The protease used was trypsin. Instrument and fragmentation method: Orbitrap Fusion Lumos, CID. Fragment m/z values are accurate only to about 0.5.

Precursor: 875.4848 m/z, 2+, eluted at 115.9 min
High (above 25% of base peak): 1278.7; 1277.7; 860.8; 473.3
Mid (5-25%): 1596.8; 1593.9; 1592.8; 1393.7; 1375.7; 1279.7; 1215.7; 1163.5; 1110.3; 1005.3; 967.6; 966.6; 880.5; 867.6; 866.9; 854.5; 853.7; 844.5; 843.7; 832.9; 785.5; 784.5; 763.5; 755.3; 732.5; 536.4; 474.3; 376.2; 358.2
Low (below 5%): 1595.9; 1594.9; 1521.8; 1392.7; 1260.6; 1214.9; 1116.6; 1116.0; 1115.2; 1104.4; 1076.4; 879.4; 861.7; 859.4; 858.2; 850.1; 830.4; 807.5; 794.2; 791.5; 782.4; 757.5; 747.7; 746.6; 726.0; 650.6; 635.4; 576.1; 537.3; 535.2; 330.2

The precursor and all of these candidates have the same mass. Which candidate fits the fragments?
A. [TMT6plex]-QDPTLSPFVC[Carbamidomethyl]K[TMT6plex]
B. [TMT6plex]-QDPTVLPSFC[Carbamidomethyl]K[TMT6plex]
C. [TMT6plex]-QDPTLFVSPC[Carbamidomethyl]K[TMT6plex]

Answer: A ([TMT6plex]-QDPTLSPFVC[Carbamidomethyl]K[TMT6plex]). Matching the b and y ions to the spectrum gives 13 for A, 8 for B and 9 for C.

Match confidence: 99%
Ions assigned: 376.2 = y1; 536.4 = y2; 635.4 = y3; 782.4 = y4; 966.6 = y6; 1277.7 = y9; 1392.7 = y10; 358.2 = b1; 473.3 = b2; 784.5 = b5; 1375.7 = y10-NH3; 854.5 = b6-NH3; 330.2 = a1; 866.9 = precursor-H2O++; 474.3 = b2 M+1; 537.3 = y2 M+1